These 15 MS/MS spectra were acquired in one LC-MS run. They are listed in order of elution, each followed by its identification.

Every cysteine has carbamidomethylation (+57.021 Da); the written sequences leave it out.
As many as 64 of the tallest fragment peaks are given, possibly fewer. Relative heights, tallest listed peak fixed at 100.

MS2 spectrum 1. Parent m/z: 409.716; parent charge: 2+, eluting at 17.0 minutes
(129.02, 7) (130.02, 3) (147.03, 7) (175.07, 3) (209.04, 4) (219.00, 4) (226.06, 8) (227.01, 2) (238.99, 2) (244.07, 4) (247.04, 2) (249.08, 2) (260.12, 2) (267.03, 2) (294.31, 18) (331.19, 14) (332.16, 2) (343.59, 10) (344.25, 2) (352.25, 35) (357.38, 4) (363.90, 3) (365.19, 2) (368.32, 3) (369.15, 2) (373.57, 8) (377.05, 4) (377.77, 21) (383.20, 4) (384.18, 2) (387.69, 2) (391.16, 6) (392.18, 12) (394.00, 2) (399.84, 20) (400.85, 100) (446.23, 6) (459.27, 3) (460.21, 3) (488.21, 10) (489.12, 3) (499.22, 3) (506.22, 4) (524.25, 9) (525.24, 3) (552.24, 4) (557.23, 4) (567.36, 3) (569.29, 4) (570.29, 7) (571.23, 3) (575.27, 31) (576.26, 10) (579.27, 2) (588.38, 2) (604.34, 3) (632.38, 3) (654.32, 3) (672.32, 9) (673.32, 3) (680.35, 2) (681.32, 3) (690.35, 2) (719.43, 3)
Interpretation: DKEDALK
P(correct): 0.99
Intensity explained: 52%
Cleavages seen: 6 of 6
Organism: Thermaerobacillus caldiproteolyticus
Precursor neutral mass: 817.417 Da
Peak assignments:
y1 147.03
b2-H2O 226.06
b2 244.07
y2 260.12
y3 331.19
y6(2+) 352.25
prec-H2O(2+) 400.85
y4 446.23
b4 488.21
b4 M+1 489.12
y5-H2O 557.23
y5 575.27
y5 M+1 576.26
b6-H2O 654.32
b6 672.32
b6 M+1 673.32

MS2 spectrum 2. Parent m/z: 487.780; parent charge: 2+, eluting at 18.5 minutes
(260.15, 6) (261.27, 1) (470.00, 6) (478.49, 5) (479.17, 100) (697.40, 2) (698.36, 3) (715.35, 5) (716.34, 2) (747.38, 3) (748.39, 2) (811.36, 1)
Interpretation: QVTKEEIK
P(correct): 0.90
Intensity explained: 91%
Cleavages seen: 2 of 7
Organism: Thermaerobacillus caldiproteolyticus
Precursor neutral mass: 973.545 Da
Peak assignments:
y2 260.15
prec-H2O(2+) 479.17
b6-H2O 697.40
b6-NH3 698.36
b6 715.35
b6 M+1 716.34
y6 747.38
y6 M+1 748.39
b7-NH3 811.36

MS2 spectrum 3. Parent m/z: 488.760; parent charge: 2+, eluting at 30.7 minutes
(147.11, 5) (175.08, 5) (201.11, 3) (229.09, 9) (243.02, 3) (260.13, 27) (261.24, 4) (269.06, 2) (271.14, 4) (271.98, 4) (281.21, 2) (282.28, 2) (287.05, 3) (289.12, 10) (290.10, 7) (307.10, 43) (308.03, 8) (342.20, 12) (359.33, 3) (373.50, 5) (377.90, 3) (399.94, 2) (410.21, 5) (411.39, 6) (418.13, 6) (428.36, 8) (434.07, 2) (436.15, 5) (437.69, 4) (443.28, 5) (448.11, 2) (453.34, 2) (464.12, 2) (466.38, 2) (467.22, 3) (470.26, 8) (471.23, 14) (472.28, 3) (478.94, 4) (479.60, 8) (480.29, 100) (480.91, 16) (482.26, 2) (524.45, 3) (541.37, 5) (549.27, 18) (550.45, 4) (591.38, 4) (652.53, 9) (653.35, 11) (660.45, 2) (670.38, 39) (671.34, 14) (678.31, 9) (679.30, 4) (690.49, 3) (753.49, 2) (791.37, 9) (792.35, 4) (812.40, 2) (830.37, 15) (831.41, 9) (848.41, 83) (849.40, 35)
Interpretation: KGLELECK
P(correct): 0.99
Intensity explained: 51%
Cleavages seen: 7 of 7
Organism: Thermaerobacillus caldiproteolyticus
Precursor neutral mass: 975.505 Da
Peak assignments:
y1 147.11
b3-H2O 281.21
b3-NH3 282.28
y2-H2O 289.12
y2 307.10
b4-H2O 410.21
y3-H2O 418.13
b4 428.36
y3 436.15
b5 541.37
y4 549.27
y4 M+1 550.45
b6-NH3 653.35
b6 670.38
b6 M+1 671.34
y5 678.31
y5 M+1 679.30
y6 791.37
y6 M+1 792.35
b7-H2O 812.40
b7 830.37
y7 848.41
y7 M+1 849.40

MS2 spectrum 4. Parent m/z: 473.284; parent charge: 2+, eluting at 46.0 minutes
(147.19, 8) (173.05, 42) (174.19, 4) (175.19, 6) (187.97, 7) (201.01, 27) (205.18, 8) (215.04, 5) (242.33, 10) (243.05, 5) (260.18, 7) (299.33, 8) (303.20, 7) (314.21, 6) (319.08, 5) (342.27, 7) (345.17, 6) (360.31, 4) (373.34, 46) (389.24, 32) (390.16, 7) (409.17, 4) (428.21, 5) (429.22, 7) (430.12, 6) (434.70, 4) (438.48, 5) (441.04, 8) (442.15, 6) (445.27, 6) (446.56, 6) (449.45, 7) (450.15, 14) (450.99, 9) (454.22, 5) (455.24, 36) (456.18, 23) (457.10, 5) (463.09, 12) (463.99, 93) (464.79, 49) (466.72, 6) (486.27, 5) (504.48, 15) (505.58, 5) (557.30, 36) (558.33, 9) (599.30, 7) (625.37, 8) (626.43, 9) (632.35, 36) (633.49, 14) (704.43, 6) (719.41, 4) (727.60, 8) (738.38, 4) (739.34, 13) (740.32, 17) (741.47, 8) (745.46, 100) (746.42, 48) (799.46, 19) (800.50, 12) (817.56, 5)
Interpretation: SILKDIEK
P(correct): 0.99
Intensity explained: 56%
Cleavages seen: 4 of 7
Organism: Thermaerobacillus caldiproteolyticus
Precursor neutral mass: 944.553 Da
Peak assignments:
y1 147.19
a2 173.05
b2 201.01
b3 314.21
y6(2+) 373.34
y3 389.24
y3 M+1 390.16
prec-H2O(2+) 463.99
y4-H2O 486.27
b5 557.30
b5 M+1 558.33
y5 632.35
y5 M+1 633.49
y6 745.46
y6 M+1 746.42
b7 799.46
b7 M+1 800.50

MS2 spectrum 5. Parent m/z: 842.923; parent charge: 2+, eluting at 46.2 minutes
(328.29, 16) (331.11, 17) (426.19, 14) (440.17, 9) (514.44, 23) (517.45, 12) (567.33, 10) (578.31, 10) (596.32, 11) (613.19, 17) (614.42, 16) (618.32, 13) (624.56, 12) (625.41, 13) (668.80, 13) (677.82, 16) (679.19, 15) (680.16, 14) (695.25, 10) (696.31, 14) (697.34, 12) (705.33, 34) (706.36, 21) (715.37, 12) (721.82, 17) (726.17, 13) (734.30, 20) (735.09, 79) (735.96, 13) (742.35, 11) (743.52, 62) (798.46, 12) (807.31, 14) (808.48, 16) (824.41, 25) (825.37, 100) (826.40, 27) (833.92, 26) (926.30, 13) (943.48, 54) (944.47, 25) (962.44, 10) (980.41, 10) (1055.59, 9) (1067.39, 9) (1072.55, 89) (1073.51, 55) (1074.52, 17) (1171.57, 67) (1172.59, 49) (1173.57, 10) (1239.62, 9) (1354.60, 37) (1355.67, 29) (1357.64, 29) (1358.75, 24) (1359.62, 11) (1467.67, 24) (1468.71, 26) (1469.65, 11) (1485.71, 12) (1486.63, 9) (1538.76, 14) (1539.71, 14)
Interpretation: AQQWVETHSTADIAK
P(correct): 0.90
Intensity explained: 67%
Cleavages seen: 12 of 14
Organism: Thermaerobacillus caldiproteolyticus
Precursor neutral mass: 1683.831 Da
Peak assignments:
b3 328.29
y3 331.11
b5-NH3 596.32
b5 613.19
y6 618.32
b12(2+) 677.82
y7 705.33
b6 742.35
y13(2+) 743.52
y14(2+) 807.31
y8-H2O 824.41
b7-H2O or y8-NH3 825.37
prec-H2O(2+) 833.92
y9 943.48
y9 M+1 944.47
b8-H2O 962.44
b8 980.41
b9 1067.39
y10 1072.55
y10 M+1 1073.51
y11 1171.57
y11 M+1 1172.59
b11 1239.62
b12 1354.60
b12 M+1 1355.67
y12 1357.64
y12 M+1 1358.75
b13 1467.67
y13-NH3 1468.71
y13-NH3 M+1 1469.65
y13 1485.71
y13 M+1 1486.63
b14 1538.76
b14 M+1 1539.71

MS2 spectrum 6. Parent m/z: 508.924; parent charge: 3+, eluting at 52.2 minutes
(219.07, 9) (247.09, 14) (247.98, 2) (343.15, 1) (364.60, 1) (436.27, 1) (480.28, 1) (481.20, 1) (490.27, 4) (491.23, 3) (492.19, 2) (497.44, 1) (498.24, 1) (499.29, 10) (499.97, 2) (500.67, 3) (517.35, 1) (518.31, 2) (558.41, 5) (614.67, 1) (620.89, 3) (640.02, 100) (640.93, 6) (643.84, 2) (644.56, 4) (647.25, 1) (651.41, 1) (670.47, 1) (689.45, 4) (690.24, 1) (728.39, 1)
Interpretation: FVYDEPAEVAKEK
P(correct): 0.90
Intensity explained: 70%
Cleavages seen: 4 of 12
Organism: Thermaerobacillus caldiproteolyticus
Precursor neutral mass: 1523.750 Da
Peak assignments:
a2 219.07
b2 247.09
y9(2+) 500.67
y10(2+) 558.41
y11(2+) 640.02
y12(2+) 689.45

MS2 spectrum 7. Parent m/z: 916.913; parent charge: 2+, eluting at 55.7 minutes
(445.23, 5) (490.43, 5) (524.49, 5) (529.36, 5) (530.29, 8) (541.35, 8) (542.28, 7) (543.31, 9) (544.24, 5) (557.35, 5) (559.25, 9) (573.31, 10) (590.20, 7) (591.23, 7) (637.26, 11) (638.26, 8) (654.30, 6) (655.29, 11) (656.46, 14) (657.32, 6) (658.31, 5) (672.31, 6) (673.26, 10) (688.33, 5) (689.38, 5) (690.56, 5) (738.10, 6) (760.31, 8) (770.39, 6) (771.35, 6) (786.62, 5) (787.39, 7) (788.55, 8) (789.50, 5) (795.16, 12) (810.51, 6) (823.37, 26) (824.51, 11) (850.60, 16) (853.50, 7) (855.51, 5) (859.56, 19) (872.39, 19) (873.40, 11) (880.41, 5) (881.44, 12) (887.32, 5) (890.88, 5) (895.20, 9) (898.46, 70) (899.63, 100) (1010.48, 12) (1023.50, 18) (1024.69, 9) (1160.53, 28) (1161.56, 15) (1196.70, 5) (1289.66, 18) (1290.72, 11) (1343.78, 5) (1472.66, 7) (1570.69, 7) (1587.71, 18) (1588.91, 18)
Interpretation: DENGKEHTVWFEDAR
P(correct): 0.99
Intensity explained: 37%
Cleavages seen: 11 of 14
Organism: Thermaerobacillus caldiproteolyticus
Precursor neutral mass: 1831.811 Da
Peak assignments:
y4 490.43
b5 544.24
y5 637.26
b6-H2O 655.29
b11(2+) 672.31
b6 673.26
y12(2+) 738.10
y13(2+) 795.16
y6 823.37
y6 M+1 824.51
y14-H2O(2+) 850.60
y14(2+) 859.56
b9 1010.48
y8 1023.50
y8 M+1 1024.69
y9 1160.53
y9 M+1 1161.56
y10 1289.66
y10 M+1 1290.72
b12 1472.66
b13 1587.71

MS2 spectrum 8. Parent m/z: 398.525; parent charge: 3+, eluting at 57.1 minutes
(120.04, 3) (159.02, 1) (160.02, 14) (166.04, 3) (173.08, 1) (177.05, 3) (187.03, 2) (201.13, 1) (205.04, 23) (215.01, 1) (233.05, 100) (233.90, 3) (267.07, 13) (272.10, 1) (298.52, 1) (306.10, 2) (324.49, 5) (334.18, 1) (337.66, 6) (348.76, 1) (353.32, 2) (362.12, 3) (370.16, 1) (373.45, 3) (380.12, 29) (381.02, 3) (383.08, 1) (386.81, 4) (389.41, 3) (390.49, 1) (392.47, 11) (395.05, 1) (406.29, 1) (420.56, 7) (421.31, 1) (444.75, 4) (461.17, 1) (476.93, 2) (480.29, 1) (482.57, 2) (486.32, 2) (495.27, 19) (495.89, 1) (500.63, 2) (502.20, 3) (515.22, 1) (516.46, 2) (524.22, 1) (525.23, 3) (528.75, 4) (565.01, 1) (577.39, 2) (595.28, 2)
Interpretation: GFTVDGHDFAK
P(correct): 0.99
Intensity explained: 23%
Cleavages seen: 3 of 10
Organism: Thermaerobacillus caldiproteolyticus
Precursor neutral mass: 1192.553 Da
Peak assignments:
F immonium 120.04
a2 177.05
b2 205.04
y6(2+) 337.66
prec-H2O(3+) 392.47
y8(2+) 444.75
y9(2+) 495.27
b5-H2O 502.20

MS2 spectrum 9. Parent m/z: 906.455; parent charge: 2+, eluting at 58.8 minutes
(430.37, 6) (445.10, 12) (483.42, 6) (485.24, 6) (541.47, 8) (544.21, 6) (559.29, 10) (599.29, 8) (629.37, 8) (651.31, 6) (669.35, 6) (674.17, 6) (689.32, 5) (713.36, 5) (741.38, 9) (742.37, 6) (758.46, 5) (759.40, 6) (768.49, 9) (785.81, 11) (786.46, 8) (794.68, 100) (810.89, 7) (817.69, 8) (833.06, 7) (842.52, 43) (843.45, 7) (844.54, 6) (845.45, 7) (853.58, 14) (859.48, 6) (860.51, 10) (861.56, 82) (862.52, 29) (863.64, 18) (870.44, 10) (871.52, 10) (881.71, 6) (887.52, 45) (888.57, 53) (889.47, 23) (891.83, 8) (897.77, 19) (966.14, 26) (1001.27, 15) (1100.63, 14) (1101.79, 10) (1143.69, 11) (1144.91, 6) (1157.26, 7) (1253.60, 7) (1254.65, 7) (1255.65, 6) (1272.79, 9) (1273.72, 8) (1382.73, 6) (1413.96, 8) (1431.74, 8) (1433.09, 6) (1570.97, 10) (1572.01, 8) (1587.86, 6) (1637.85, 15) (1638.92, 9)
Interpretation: SHPAFEVENIEEVRR
P(correct): 0.99
Intensity explained: 31%
Cleavages seen: 8 of 14
Organism: Thermaerobacillus caldiproteolyticus
Precursor neutral mass: 1810.895 Da
Peak assignments:
y3 430.37
y4-H2O 541.47
y4 559.29
b6-H2O 651.31
b6 669.35
b13(2+) 741.38
b7 768.49
y13(2+) 794.68
prec-H2O(2+) 897.77
y9 1143.69
b11 1253.60
y10-H2O 1254.65
y10 1272.79
y10 M+1 1273.72
b12 1382.73
y13-NH3 1570.97
y13-NH3 M+1 1572.01
y13 1587.86
b14 1637.85
b14 M+1 1638.92

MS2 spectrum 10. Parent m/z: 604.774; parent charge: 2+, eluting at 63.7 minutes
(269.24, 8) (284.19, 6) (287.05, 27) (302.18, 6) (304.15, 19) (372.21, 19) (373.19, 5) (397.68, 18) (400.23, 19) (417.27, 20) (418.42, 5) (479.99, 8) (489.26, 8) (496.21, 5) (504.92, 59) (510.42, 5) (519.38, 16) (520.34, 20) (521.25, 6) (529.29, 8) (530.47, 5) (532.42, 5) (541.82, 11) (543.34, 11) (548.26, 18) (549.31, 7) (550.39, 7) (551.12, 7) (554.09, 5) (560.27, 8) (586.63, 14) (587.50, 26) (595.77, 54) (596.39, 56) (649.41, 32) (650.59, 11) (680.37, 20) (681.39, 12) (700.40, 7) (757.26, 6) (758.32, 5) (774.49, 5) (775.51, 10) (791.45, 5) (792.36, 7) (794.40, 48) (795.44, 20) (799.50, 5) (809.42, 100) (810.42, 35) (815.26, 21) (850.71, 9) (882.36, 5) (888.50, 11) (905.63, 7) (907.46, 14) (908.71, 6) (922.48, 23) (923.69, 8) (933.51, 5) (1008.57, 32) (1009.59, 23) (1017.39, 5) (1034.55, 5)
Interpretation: DGNICTMIER
P(correct): 0.99
Intensity explained: 41%
Cleavages seen: 7 of 9
Organism: Thermaerobacillus caldiproteolyticus
Precursor neutral mass: 1207.533 Da
Peak assignments:
b3-H2O 269.24
b3 287.05
y2 304.15
a4 372.21
b4 400.23
y3 417.27
y3 M+1 418.42
y4 548.26
y4 M+1 549.31
b5 560.27
prec-H2O(2+) 595.77
y5 649.41
y5 M+1 650.59
y6-H2O 791.45
y6 809.42
y6 M+1 810.42
y7 922.48
b9-NH3 1017.39
b9 1034.55

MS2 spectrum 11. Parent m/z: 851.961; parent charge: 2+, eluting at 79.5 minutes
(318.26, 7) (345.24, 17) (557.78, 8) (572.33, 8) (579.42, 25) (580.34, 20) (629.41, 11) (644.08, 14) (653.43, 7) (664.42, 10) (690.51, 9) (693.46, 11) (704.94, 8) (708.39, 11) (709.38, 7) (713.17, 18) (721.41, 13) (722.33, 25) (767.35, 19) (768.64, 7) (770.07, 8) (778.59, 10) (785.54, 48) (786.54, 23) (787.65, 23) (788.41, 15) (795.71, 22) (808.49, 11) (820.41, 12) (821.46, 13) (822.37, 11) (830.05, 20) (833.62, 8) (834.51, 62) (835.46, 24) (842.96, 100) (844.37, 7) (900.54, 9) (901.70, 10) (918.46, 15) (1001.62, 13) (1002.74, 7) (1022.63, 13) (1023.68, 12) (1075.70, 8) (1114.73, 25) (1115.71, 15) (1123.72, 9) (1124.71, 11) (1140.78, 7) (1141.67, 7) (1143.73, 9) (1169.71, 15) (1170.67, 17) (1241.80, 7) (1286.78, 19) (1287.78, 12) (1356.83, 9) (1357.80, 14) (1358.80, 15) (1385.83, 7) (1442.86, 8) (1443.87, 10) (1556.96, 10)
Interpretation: LGFVGDLTDRGPQSLK
P(correct): 0.99
Intensity explained: 42%
Cleavages seen: 11 of 15
Organism: Thermaerobacillus caldiproteolyticus
Precursor neutral mass: 1701.907 Da
Peak assignments:
b3 318.26
y5 572.33
y6 629.41
y12(2+) 644.08
y13(2+) 693.46
y7-NH3 768.64
b15-H2O(2+) 770.07
y7 785.54
y7 M+1 786.54
y15(2+) 795.71
prec-H2O(2+) 842.96
y8 or b9-H2O 900.54
b9 918.46
y9 1001.62
y9 M+1 1002.74
y10 1114.73
y10 M+1 1115.71
y12 1286.78
y12 M+1 1287.78
b13 1356.83
y13 1385.83
b14 1443.87
b15 1556.96

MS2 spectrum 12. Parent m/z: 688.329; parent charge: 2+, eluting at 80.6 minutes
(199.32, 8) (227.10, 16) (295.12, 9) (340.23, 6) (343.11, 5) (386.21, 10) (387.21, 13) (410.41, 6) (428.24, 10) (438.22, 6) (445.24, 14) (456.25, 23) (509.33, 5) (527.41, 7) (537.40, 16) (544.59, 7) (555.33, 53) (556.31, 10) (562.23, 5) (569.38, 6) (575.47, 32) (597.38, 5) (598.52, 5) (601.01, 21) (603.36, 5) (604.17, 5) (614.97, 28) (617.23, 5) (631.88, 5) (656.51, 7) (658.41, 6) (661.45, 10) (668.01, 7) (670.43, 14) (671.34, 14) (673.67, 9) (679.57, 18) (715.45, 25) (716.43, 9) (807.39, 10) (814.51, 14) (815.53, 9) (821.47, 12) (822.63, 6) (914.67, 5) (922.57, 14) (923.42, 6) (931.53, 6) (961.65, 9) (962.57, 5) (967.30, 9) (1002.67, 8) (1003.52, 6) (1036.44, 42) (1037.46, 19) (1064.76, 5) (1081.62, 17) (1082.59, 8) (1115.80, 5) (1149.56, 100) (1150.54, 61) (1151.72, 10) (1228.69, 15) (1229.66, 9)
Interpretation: IIINDDHPYFE
P(correct): 0.99
Intensity explained: 61%
Cleavages seen: 8 of 10
Organism: Thermaerobacillus caldiproteolyticus
Precursor neutral mass: 1374.643 Da
Peak assignments:
a2 199.32
b2 227.10
y2 295.12
b3 340.23
y4-H2O 537.40
y4 555.33
y4 M+1 556.31
b5 569.38
y9(2+) 575.47
b10(2+) 614.97
y10(2+) 631.88
a6 656.51
prec-H2O(2+) 679.57
y6 807.39
b7 821.47
b7 M+1 822.63
y7 922.57
y7 M+1 923.42
y8 1036.44
y8 M+1 1037.46
b9 1081.62
b9 M+1 1082.59
y9 1149.56
y9 M+1 1150.54
b10 1228.69
b10 M+1 1229.66

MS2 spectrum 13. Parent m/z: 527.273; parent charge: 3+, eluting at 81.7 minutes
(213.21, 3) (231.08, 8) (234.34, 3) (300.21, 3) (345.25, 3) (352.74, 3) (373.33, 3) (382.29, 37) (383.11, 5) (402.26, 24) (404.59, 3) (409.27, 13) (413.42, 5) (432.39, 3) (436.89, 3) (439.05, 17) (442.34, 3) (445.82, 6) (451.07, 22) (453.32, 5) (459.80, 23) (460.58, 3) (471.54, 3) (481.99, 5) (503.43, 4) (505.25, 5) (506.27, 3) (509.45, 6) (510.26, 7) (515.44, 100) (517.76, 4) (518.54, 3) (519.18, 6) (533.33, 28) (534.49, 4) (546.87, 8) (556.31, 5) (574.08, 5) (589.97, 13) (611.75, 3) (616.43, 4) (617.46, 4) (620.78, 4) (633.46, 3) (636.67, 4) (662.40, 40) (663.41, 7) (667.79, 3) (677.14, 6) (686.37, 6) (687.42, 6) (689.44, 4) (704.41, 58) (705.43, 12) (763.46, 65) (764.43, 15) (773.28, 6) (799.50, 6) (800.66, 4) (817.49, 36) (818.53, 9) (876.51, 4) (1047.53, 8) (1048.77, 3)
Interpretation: QVLEYAITEMPASK
P(correct): 0.99
Intensity explained: 78%
Cleavages seen: 6 of 13
Organism: Thermaerobacillus caldiproteolyticus
Precursor neutral mass: 1578.797 Da
Peak assignments:
y7(2+) 382.29
y4 402.26
b7(2+) 409.27
y8(2+) 439.05
b8-H2O(2+) 451.07
b4-NH3 453.32
b8(2+) 459.80
b9-H2O(2+) 515.44
y5 533.33
y5 M+1 534.49
y10-H2O(2+) 546.87
b10(2+) 589.97
b5 633.46
y6 662.40
y6 M+1 663.41
b6-H2O 686.37
b6-NH3 687.42
b6 704.41
b6 M+1 705.43
y7 763.46
y7 M+1 764.43
b7-H2O 799.50
b7-H2O M+1 800.66
b7 817.49
b7 M+1 818.53
y8 876.51
b9 1047.53

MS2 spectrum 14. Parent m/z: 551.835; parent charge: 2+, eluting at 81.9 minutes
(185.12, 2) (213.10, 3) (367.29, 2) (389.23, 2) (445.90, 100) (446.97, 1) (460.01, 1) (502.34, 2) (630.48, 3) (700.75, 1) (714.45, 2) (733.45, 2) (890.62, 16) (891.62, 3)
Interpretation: VLPYGAITIR
P(correct): 0.90
Intensity explained: 93%
Cleavages seen: 3 of 9
Organism: Thermaerobacillus caldiproteolyticus
Precursor neutral mass: 1101.655 Da
Peak assignments:
b2 213.10
y3 389.23
y8(2+) 445.90
y6 630.48
b7 714.45
y8 890.62
y8 M+1 891.62

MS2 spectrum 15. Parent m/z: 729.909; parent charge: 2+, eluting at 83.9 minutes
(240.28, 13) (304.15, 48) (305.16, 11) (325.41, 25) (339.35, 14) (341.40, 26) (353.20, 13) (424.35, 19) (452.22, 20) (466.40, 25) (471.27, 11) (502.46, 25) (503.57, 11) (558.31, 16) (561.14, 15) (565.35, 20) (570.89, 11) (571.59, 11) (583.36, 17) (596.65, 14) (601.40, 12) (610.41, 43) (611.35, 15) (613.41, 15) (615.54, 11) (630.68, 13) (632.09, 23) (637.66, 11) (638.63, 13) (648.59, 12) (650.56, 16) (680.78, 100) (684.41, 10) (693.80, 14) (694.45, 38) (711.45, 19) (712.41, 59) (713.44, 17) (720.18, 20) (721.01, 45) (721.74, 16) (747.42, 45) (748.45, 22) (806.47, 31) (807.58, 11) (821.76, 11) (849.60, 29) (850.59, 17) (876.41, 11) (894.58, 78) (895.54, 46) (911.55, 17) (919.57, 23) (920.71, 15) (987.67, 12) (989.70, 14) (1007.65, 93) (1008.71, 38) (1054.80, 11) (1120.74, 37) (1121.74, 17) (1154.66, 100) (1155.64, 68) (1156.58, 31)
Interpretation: VPAAILFHGFTGTK
P(correct): 0.99
Intensity explained: 61%
Cleavages seen: 9 of 13
Organism: Thermaerobacillus caldiproteolyticus
Precursor neutral mass: 1457.803 Da
Peak assignments:
a3 240.28
b4 339.35
a5 424.35
b5 452.22
y10(2+) 561.14
b6 565.35
y11(2+) 596.65
y6 610.41
y6 M+1 611.35
y12(2+) 632.09
y13(2+) 680.78
b7 712.41
b7 M+1 713.44
prec-H2O(2+) 721.01
y7 747.42
y7 M+1 748.45
b8 849.60
b8 M+1 850.59
y8 894.58
y8 M+1 895.54
y9 1007.65
y9 M+1 1008.71
y10 1120.74
y10 M+1 1121.74
b11 1154.66
b11 M+1 1155.64

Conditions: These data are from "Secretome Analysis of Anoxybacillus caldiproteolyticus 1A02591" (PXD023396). Sample organism: Thermaerobacillus caldiproteolyticus. Secreted proteases of a thermophilic deep-sea hydrothermal vent bacterium were surveyed to understand its role in organic nitrogen degradation. The strain was grown in casein medium and the culture supernatant proteome was analysed in a single run. Sample conditions: strain: 1A02591; material: culture supernatant (secretome); medium: casein medium (0.3% casein, 0.2% yeast extract, artificial seawater, pH 7.5); time: 12 h growth at 55°C; extract: TCA/acetone precipitated proteins, trypsin digest; genome: JAEILW000000000. Protease used: trypsin. Spectra were recorded on LTQ Orbitrap Elite using CID fragmentation. Fragment tolerance: 0.5 m/z.